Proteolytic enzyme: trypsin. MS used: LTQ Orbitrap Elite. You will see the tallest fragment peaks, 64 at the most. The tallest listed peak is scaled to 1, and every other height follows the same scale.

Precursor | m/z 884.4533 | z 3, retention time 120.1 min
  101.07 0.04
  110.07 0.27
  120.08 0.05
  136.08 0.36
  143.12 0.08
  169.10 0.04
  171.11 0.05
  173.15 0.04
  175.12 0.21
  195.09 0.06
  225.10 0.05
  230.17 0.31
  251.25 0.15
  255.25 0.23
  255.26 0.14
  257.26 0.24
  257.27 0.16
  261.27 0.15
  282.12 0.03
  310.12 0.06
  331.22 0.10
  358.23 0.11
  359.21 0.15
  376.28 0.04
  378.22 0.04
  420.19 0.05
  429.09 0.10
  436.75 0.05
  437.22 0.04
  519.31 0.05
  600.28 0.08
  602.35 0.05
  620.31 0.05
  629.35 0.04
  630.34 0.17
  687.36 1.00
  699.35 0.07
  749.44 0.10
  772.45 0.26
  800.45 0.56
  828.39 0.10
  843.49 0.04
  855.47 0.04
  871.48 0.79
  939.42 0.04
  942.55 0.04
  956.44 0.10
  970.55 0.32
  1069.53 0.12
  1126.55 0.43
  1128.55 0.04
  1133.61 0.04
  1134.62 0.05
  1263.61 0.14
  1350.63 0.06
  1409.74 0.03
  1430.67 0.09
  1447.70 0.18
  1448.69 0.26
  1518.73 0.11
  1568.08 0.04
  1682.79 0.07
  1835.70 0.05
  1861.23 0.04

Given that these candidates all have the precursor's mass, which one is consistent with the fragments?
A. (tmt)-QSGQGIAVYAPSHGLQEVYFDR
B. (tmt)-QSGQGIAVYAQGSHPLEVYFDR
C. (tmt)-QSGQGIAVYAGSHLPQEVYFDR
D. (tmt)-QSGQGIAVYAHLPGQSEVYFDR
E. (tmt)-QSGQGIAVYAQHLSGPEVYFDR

A; (tmt)-QSGQGIAVYAPSHGLQEVYFDR.

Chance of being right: 0.99
Fragment annotation:
- 175.12: y1
- 437.22: y3
- 600.28: y4
- 699.35: y5
- 828.39: y6
- 956.44: y7
- 1069.53: y8
- 1126.55: y9
- 1263.61: y10
- 1350.63: y11
- 1447.70: y12
- 1518.73: y13
- 358.23: b1
- 630.34: b4
- 687.36: b5
- 800.45: b6
- 871.48: b7
- 970.55: b8
- 1133.61: b9
- 420.19: y3-NH3
- 939.42: y7-NH3
- 1430.67: y12-NH3
- 602.35: a4
- 772.45: a6
- 843.49: a7
- 143.12: int GI-CO
- 169.10: int AP
- 171.11: int GI
- 195.09: int HG
- 225.10: int SH
- 282.12: int SHG
- 620.31: int PSHGLQ
- 101.07: imm(Q)
- 110.07: imm(H)
- 120.08: imm(F)
- 136.08: imm(Y)
- 230.17: intact tag
- 1448.69: y12 isotope